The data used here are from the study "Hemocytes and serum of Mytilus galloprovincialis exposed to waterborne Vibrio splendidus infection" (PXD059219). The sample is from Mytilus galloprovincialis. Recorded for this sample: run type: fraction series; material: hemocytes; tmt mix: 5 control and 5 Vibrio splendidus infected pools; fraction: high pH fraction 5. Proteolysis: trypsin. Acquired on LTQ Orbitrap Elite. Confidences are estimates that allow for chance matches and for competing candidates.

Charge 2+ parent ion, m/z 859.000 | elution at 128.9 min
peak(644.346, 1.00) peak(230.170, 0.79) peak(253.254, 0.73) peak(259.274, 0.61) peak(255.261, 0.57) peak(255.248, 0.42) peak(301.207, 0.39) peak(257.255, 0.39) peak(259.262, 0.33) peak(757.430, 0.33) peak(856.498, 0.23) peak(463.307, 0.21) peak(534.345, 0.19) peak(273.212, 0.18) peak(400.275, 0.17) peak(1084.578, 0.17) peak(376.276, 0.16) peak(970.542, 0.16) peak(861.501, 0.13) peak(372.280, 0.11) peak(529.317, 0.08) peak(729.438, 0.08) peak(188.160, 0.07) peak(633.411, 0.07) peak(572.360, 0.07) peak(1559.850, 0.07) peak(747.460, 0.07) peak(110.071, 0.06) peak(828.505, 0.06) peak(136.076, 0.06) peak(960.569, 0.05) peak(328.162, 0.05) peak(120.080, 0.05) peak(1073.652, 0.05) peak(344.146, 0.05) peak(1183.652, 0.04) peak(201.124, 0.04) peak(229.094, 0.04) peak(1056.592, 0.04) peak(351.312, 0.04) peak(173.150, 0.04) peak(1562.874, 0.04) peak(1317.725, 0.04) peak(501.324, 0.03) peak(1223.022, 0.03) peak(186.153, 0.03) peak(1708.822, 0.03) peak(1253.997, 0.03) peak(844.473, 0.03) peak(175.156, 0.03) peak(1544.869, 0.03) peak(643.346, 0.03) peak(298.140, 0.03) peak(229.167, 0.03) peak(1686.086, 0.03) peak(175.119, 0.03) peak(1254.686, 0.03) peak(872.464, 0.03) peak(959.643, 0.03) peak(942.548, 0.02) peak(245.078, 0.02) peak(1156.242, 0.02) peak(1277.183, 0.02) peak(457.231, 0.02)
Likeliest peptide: [+229.1629]-AVEDIVNNVASK[+229.1629]
Certainty: very high
Alternative assignments: none in contention
Elemental formula: C69[13C]8H131N17[15N]2O24
Calculated mass: 1715.9823 Da
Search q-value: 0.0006
From protein: Alanine--tRNA ligase (MGAL_10B044432, A0A8B6C9A5)
Residues: 647-658
Peak assignments:
peak(644.346, 1.00)[b4] peak(230.170, 0.79)[intact tag] peak(253.254, 0.73)[?] peak(259.274, 0.61)[?] peak(255.261, 0.57)[?] peak(255.248, 0.42)[?] peak(301.207, 0.39)[b1] peak(257.255, 0.39)[?] peak(259.262, 0.33)[?] peak(757.430, 0.33)[b5] peak(856.498, 0.23)[b6] peak(463.307, 0.21)[y2] peak(534.345, 0.19)[y3] peak(273.212, 0.18)[a1] peak(400.275, 0.17)[b2] peak(1084.578, 0.17)[b8] peak(376.276, 0.16)[y1] peak(970.542, 0.16)[b7] peak(861.501, 0.13)[y6] peak(372.280, 0.11)[a2] peak(529.317, 0.08)[b3] peak(729.438, 0.08)[a5] peak(188.160, 0.07)[?] peak(633.411, 0.07)[y4] peak(572.360, 0.07)[?] peak(1559.850, 0.07)[?] peak(747.460, 0.07)[y5] peak(110.071, 0.06)[?] peak(828.505, 0.06)[a6] peak(136.076, 0.06)[?] peak(960.569, 0.05)[y7] peak(328.162, 0.05)[int. VNN] peak(120.080, 0.05)[?] peak(1073.652, 0.05)[y8] peak(344.146, 0.05)[int. VED] peak(1183.652, 0.04)[b9] peak(201.124, 0.04)[?] peak(229.094, 0.04)[int. NN] peak(1056.592, 0.04)[a8] peak(351.312, 0.04)[?] peak(173.150, 0.04)[?] peak(1562.874, 0.04)[?] peak(1317.725, 0.04)[y10] peak(501.324, 0.03)[a3] peak(1223.022, 0.03)[?] peak(186.153, 0.03)[?] peak(1708.822, 0.03)[?] peak(1253.997, 0.03)[?] peak(844.473, 0.03)[y6-NH3] peak(175.156, 0.03)[?] peak(1544.869, 0.03)[?] peak(643.346, 0.03)[?] peak(298.140, 0.03)[?] peak(229.167, 0.03)[?] peak(1686.086, 0.03)[?] peak(175.119, 0.03)[?] peak(1254.686, 0.03)[b10] peak(872.464, 0.03)[?] peak(959.643, 0.03)[?] peak(942.548, 0.02)[a7] peak(245.078, 0.02)[int. ED] peak(1156.242, 0.02)[?] peak(1277.183, 0.02)[?] peak(457.231, 0.02)[int. VEDI]